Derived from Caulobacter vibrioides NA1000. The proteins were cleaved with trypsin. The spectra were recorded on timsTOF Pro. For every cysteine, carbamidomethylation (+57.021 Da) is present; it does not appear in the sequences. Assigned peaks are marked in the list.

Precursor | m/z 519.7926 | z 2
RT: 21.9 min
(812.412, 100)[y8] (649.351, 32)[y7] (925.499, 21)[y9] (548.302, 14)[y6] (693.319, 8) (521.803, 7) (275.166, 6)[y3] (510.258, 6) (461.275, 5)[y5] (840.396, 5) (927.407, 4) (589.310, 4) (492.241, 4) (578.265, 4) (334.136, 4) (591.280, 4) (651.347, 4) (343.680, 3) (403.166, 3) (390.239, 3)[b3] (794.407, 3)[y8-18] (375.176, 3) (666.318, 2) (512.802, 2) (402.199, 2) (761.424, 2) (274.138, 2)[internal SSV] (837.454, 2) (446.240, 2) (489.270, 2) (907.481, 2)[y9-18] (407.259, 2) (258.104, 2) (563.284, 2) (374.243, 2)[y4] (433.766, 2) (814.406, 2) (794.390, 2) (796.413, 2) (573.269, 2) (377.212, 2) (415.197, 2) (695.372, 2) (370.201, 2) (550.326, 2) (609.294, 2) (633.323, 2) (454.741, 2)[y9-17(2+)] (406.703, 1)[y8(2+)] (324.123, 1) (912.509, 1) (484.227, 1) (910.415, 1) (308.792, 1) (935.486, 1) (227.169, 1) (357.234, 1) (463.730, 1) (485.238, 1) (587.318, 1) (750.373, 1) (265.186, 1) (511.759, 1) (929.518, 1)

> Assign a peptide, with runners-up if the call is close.
IIYTSSVAGK
Probability correct: 99%
Next best: none

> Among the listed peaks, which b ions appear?
b3.

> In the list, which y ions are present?
y3, y4, y5, y6, y7, y8 and y9.

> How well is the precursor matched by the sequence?
Error -4.9 ppm vs. calculated m/z 519.7951.